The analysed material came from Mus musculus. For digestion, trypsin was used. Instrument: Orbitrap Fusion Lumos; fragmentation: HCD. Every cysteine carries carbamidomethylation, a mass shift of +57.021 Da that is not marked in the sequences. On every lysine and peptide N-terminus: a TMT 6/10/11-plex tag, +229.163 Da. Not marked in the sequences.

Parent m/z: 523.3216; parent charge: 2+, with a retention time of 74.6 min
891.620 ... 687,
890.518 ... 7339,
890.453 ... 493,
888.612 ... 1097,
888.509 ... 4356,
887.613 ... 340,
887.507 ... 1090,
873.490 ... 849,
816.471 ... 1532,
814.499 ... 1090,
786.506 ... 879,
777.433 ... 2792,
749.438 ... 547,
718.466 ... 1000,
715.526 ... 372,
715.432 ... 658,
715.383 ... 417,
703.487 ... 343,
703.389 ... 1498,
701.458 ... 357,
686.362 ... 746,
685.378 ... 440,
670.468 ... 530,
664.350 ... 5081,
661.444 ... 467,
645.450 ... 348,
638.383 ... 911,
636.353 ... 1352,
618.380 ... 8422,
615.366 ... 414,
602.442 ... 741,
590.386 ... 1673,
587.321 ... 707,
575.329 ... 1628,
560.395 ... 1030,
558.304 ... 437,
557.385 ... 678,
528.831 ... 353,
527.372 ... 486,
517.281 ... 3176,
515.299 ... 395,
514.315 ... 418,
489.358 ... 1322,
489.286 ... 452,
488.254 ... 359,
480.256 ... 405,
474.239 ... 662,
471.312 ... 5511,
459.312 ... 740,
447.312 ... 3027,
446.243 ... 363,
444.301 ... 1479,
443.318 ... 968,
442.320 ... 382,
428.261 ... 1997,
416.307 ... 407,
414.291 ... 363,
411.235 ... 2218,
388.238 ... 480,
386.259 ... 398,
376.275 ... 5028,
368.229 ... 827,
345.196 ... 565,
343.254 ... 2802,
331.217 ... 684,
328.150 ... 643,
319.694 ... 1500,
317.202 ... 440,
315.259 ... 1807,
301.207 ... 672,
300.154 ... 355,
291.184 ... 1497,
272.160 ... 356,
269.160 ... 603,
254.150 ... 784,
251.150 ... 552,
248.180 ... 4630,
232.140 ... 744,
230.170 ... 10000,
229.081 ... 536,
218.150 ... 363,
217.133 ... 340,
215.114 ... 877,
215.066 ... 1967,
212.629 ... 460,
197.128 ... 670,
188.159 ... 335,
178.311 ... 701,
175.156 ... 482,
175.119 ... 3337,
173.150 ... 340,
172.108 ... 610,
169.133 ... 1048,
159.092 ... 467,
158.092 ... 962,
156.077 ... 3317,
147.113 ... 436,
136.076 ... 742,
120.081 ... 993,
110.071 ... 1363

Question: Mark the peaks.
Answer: 175.119 [y(1) +R], 232.140 [y(2) +G], 428.261 [y(4) +PV], 575.329 [y(5) +F], 703.389 [y(6) +Q], 343.254 [b(1) +L], 471.312 [b(2) +Q], 618.380 [b(3) +F], 715.432 [b(4) +P], 814.499 [b(5) +V], 158.092 [y(1)-NH3], 215.114 [y(2)-NH3], 411.235 [y(4)-NH3], 558.304 [y(5)-NH3], 686.362 [y(6)-NH3], 315.259 [a(1)], 443.318 [a(2)], 590.386 [a(3)], 786.506 [a(5)], 514.315 [parent-H2O^2], 254.150 [PVG internal], 120.081 [imm F], 230.170 [tag ion]

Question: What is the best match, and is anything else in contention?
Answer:
1. LQFPVGR (very high)

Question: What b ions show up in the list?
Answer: b1, b2, b3, b4 and b5.

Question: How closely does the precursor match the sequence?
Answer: The calculated m/z is 523.3214, so the error is +0.3 ppm.